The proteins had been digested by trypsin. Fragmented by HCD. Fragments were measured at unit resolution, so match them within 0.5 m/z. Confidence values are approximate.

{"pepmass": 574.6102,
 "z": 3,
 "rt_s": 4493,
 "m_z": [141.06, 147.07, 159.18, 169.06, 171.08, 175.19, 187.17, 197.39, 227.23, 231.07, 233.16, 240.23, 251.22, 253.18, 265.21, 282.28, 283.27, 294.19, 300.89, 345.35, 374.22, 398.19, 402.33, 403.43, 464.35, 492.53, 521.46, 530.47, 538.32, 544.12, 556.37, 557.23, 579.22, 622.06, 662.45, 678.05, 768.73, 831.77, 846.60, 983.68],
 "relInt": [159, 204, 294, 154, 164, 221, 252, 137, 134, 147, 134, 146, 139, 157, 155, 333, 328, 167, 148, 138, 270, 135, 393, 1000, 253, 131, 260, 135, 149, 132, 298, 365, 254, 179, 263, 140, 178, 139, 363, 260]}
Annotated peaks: y1 = 147.07, y4 = 464.35, y5 = 579.22, y8 = 846.60, y9 = 983.68, y9²⁺ = 492.53, y13²⁺ = 768.73, b2 = 187.17, y12-H2O²⁺ = 678.05, b2-H2O = 169.06, a2 = 159.18
Assignment: GEYEFLHGPIDGPYK
Chance of being right: 99%
Also possible: none
Calculated monoisotopic mass: 1720.8097 Da | Error: -0.5 ppm | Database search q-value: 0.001 | Protein match: Uncharacterized protein (DR_2373, Q9RRW2) | Position in protein: 32-46